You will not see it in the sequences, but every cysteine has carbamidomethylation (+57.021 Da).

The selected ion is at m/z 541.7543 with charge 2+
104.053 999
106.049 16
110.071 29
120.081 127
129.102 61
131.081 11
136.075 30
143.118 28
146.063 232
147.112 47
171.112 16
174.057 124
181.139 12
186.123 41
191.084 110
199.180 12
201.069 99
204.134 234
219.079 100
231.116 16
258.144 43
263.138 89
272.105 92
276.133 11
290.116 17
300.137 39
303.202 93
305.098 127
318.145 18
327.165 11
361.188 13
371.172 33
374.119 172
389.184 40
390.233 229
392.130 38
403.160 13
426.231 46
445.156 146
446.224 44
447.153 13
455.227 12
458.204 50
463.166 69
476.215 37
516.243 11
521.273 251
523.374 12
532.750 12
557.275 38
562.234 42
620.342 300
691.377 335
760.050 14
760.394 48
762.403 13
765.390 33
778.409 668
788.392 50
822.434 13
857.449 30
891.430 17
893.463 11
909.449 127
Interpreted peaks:
- 104.05: immonium M
- 778.41: y(8)
- 691.38: y(7)
- 620.34: y(6)
- 521.27: y(5)
- 204.13: y(2)
- 146.06: a(1)
- 390.23: y(4)
- 374.12: b(3)-H2O
- 445.16: b(4)-H2O
- 305.10: b(2)
- 909.45: y(9)
- 174.06: b(1)
- 191.08: int. MS-CO
- 219.08: int. MS
- 201.07: int. MS-H2O
- 303.20: y(3)
- 272.11: int. MSA-H2O
- 463.17: b(4)
- 129.10: y(1)-H2O
- 760.39: y(8)-H2O
- 147.11: y(1)
- 446.22: y(9)-H2O++
- 258.14: int. SAV
- 562.23: b(5)
- 186.12: y(2)-H2O
- 389.18: int. MSAV
- 300.14: int. VMS-H2O
- 392.13: b(3)
- 143.12: int. AV-CO
- 318.15: int. VMS
- 290.12: int. MSA
- 171.11: int. AV
- 231.12: int. VM
- 532.75: parent-H2O++
- 455.23: y(9)++
First choice: [Acetyl]-MMSAVMSVGK (prob. 0.99)
Chemical formula: C44H79N11O14S3; Mass error: -2.7 ppm; Order not fixed by the main ion series: none

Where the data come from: The biological source of the sample is Homo sapiens. Sample conditions: extract: whole proteome; method: triplex SILAC (light/medium/heavy), basic reversed-phase fractionation, Q Exactive; silac mix: light lenalidomide 1 uM, medium lenalidomide 10 uM, heavy DMSO; fraction: 16. Spectra were acquired by HCD fragmentation.